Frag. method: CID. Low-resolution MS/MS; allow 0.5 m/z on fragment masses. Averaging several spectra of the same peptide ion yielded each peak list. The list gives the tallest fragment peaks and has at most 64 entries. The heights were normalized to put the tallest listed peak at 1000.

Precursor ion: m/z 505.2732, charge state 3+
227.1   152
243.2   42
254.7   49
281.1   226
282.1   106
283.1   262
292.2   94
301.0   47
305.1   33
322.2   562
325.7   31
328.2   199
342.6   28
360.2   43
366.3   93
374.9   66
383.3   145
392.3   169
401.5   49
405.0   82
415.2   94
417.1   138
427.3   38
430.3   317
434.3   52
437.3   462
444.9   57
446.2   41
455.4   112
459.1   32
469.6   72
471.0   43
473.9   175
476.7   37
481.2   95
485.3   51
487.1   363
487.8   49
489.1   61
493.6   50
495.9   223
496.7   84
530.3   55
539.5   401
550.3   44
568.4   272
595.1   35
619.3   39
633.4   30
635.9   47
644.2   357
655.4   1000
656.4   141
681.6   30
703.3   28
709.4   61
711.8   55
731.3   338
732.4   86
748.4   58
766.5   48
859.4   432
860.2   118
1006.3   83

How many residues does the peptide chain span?
A total of 12 residues.

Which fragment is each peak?
322.2 y2 +FR
437.3 y3 +D
254.7 y4 2+ +A
655.4 y5 +F
328.2 y5 2+
392.3 y6 2+ +Q
473.9 y7 2+ +Y
595.1 y9 2+ +EL
644.2 y10 2+ +V
227.1 b2 +LL
455.4 b4 +VE
568.4 b5 +L
731.3 b6 +Y
366.3 b6 2+
859.4 b7 +Q
430.3 b7 2+
539.5 b9 2+ +FA
383.3 y6-H2O 2+
550.3 b5-H2O
656.4 y5 13C
732.4 b6 13C

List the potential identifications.
LLVELYQFADFR (99%)

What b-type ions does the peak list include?
b2, b4, b5, b6, b7 and b9.

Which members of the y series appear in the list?
y2, y3, y4, y5, y6, y7, y9 and y10.

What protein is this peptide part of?
General negative regulator of transcription subunit 1 (not1, P87112), residues 1035 to 1046.

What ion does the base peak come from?
The signal at m/z 655.4 corresponds to y5, namely the last 5 residues (FADFR), charge 1+.